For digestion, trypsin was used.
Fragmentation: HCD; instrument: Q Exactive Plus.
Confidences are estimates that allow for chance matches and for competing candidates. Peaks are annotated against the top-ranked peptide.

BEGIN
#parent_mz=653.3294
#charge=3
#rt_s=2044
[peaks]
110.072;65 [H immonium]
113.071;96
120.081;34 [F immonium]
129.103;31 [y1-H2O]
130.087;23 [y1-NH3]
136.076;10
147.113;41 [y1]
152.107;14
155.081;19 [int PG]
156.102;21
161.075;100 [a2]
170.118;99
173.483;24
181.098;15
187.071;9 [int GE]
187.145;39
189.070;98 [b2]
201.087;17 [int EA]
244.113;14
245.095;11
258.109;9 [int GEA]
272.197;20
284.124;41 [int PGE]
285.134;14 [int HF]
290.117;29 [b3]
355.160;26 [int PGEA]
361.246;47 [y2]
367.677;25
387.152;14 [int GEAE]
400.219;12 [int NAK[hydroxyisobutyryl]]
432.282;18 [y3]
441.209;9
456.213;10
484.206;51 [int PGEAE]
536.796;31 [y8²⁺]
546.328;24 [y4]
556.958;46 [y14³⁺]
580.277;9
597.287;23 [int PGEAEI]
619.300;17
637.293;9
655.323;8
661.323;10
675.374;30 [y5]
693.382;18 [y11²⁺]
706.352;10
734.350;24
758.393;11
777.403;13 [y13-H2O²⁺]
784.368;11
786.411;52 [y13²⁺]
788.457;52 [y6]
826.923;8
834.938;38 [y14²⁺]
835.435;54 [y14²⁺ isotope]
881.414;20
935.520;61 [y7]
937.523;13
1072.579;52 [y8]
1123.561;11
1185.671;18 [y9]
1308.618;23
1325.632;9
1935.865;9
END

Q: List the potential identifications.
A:
1) GMTPGEAEIHFLENAK[hydroxyisobutyryl]K, probability 90%